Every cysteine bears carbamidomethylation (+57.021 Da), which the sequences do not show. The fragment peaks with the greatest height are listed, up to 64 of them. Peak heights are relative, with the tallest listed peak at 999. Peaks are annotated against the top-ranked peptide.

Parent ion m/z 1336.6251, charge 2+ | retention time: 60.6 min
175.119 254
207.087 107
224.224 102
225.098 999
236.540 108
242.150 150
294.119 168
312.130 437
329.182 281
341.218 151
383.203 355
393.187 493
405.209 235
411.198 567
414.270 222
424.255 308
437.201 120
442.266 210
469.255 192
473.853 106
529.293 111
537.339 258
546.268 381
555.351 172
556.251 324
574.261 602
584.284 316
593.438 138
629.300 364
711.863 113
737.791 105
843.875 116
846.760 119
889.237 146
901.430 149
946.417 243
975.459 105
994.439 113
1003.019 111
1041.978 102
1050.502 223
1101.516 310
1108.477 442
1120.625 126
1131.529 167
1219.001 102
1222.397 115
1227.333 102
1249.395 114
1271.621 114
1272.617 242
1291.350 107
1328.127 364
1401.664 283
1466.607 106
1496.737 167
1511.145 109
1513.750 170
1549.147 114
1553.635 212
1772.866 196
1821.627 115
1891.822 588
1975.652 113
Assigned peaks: {"y1 +R": 175.119, "y3 +TE": 405.209, "y5 +SH": 629.300, "y9": 1101.516, "y11 +AV": 1271.621, "y13 +LE": 1513.750, "b2 +HS": 225.098, "b3 +S": 312.130, "b4 +V": 411.198, "b5 +Y": 574.261, "b2-H2O": 207.087, "b3-H2O": 294.119, "b4-H2O": 393.187, "b5-H2O": 556.251, "a4": 383.203, "a5": 546.268, "internal SSVY": 437.201, "y11 13C": 1272.617}
ID: HSSVYPTQEELEAVQNMVSHTER at M+1 (0.85)
Explained intensity: 43% | Cleavages seen: 10 of 22 | Organism: Homo sapiens | Measured neutral mass: 2671.236 Da (M+1 peak) | Residues whose order the peaks leave open: H1-S2, P6-E10, L11-E12, A13-V14, Q15-V18, S19-H20, T21-E22

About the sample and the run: The sample material stems from Homo sapiens. Sample details: clinical group: histologically normal; time: fetal; material: ovary; extract: basic reversed-phase peptide fractionation; method: basic reversed-phase fractionation, LTQ Orbitrap Elite; fraction: 10. Proteins were digested with trypsin. Fragmentation: HCD.